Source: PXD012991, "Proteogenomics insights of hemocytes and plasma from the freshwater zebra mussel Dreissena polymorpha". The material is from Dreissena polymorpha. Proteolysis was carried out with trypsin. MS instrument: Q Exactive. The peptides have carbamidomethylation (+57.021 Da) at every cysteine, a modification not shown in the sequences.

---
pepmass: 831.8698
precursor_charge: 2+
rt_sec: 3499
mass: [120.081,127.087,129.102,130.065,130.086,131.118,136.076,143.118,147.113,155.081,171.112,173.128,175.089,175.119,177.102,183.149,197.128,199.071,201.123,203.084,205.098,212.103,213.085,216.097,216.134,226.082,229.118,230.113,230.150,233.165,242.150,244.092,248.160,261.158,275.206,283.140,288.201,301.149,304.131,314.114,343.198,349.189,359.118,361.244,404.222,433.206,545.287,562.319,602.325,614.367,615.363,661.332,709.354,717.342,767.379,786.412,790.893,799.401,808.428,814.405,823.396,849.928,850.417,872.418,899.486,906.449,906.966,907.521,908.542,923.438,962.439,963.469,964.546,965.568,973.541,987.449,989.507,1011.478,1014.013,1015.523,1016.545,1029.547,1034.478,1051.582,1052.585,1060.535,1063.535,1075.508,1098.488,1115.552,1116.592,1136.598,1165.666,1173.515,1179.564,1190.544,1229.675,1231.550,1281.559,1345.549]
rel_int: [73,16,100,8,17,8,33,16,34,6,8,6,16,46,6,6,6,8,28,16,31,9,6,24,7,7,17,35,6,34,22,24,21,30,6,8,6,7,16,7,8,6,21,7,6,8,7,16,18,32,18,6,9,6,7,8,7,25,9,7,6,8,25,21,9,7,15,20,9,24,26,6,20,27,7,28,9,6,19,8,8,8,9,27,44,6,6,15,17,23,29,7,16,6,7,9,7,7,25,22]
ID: FGIDDQDYM(+15.99)NSLTK
Match probability: 99%
Mods: oxidation on M9; Molecular formula: C71H107N17O27S; Calculated mass: 1661.7243 Da; Precursor mass error: +0.4 ppm; Bond coverage: 10 of 13; Precursor neutral mass: 1661.725 Da; Order not fixed by the main ion series: F1-G2, D5-Q6, N10-S11
Assigned peaks:
y1-18: 129.10
imm F: 120.08
y1: 147.11
imm Y: 136.08
b2: 205.10
y8: 987.45
y11-64: 1281.56
y11: 1345.55
y7: 872.42
y2: 248.16
internal-DDQ: 359.12
y1-17: 130.09
y9-17: 1098.49
y5: 562.32
y6: 709.35
b4: 433.21
y3: 361.24
y5-17: 545.29
y2-18: 230.15
a2: 177.10